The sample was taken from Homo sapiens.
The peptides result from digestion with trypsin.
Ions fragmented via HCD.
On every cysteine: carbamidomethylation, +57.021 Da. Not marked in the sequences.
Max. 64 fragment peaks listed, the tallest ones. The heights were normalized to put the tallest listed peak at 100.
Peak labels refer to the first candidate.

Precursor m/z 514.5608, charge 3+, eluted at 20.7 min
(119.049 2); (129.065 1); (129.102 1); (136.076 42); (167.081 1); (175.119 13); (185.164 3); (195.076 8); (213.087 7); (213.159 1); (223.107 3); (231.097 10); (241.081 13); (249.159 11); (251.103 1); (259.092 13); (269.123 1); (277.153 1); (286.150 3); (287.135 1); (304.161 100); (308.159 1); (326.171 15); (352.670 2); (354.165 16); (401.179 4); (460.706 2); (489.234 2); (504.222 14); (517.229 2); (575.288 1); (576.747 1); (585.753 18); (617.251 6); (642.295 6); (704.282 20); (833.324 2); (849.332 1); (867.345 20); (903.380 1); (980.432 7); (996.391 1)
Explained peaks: imm Y (136.076), y(1) (175.119), internal-YS-CO (223.107), a(2) (231.097), b(2)-H2O (241.081), internal-IY-CO (249.159), internal-YS (251.103), b(2) (259.092), internal-IY (277.153), y(2)-H2O (286.150), y(2)-NH3 (287.135), y(2) (304.161), y(5)²⁺ (352.670), b(3)-H2O (354.165), y(3)-H2O (401.179), y(7)²⁺ (460.706), y(8)²⁺ (504.222), b(4)-H2O (517.229), y(4) (575.288), y(9)-H2O²⁺ (576.747), y(9)²⁺ (585.753), y(10)²⁺ (642.295), y(7)-NH3 (903.380)
Top candidate: Q[Deamidated]EIYSSEERDER
Confidence: 99%
Modifications: deamidation on Q1; Formula: C62H96N18O28; Calculated mass: 1540.6641 Da; Cleavages seen: 8 of 11; Source protein: Transferrin receptor protein 2 (TFR2, Q9UP52); Protein's organism: Homo sapiens; Observed mass: 1540.661 Da; Residues the ladder does not order: Q1-E2, S6-E7, R9-D10